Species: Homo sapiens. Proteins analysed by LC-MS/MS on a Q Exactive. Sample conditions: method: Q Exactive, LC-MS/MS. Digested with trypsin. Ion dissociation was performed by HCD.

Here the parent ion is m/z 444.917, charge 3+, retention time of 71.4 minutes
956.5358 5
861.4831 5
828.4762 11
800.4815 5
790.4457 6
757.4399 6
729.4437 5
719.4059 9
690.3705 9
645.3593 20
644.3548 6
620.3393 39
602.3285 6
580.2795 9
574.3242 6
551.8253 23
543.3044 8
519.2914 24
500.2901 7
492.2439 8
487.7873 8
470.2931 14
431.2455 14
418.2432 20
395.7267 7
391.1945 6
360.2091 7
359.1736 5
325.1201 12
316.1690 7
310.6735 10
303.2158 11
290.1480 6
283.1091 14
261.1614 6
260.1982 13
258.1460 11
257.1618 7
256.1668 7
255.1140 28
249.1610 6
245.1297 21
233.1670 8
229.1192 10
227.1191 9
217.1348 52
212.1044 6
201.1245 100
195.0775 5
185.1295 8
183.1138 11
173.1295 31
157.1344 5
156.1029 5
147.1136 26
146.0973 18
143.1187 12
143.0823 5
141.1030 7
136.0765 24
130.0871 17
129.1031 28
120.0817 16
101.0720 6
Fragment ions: {"147.1136": "y1 +K", "303.2158": "y2 +R", "418.2432": "y3 +N(+0.98)", "519.2914": "y4 +T", "620.3393": "y5 +T", "310.6735": "y5(2+)", "719.4059": "y6 +V", "360.2091": "y6(2+)", "790.4457": "y7 +A", "395.7267": "y7(2+)", "861.4831": "y8 +A", "431.2455": "y8(2+)", "487.7873": "y9(2+) +L", "212.1044": "b2 +NP", "359.1736": "b3 +F", "129.1031": "y1-18", "130.0871": "y1-17", "602.3285": "y5-18", "195.0775": "b2-17", "256.1668": "LAA internal", "500.2901": "PFLAA internal", "120.0817": "imm(F)"}
Plausible peptides: {"NPFLAAVTTN(+0.98)RK": 0.99}
Modified residues: deamidation on N10
Share of listed intensity explained: 33%
Cleavages seen: 10 of 11
Protein's organism: Homo sapiens
Stretches of unproven order: N1-P2